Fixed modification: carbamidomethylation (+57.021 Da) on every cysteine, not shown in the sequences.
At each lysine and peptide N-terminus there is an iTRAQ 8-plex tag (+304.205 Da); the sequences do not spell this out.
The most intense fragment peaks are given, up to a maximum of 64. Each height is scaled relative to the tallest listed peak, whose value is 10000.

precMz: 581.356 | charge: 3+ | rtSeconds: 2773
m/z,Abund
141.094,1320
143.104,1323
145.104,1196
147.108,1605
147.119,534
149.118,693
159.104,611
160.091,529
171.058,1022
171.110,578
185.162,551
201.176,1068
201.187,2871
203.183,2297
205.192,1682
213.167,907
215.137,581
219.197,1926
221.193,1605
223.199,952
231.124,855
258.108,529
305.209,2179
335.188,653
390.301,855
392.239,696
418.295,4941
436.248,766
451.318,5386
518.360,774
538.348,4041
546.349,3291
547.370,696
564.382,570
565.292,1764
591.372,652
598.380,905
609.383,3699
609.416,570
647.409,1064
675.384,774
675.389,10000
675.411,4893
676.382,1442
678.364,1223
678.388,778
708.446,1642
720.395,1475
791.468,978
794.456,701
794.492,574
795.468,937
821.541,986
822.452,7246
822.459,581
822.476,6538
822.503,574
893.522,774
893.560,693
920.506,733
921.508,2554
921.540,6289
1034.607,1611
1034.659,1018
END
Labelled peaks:
| m/z | ion |
|---|---|
| 451.318 | y1 +K |
| 538.348 | y2 +S |
| 609.383 | y3 +A |
| 708.446 | y4 +V |
| 821.541 | y5 +L |
| 418.295 | b1 +L |
| 546.349 | b2 +Q |
| 675.389 | b3 +E |
| 822.459 | b4 +F |
| 921.540 | b5 +V |
| 1034.607 | b6 +L |
| 591.372 | y3-H2O |
| 390.301 | a1 |
| 518.360 | a2 |
| 647.409 | a3 |
| 171.110 | int VA |
| 258.108 | int QE |
| 305.209 | cleaved tag |
Potential peptides:
* LQEFVLVASK, 99%
Intensity explained: 43%; Bonds covered: 9 of 9; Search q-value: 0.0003; Protein's organism: Mus musculus

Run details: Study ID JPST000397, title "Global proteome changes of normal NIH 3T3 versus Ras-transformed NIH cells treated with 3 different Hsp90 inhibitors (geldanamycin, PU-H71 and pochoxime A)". This one is from Mus musculus. Experimental condition: material: cultured fibroblast cells; time: 24 h treatment; medium: DMEM with 10% fetal bovine serum; mixed in run: normal NIH-3T3 and Ras-transformed NIH-3T3 cells treated with vehicle (DMSO), geldanamycin, PU-H71 or pochoxime A. The proteins were cleaved with trypsin. Recorded on TripleTOF 5600.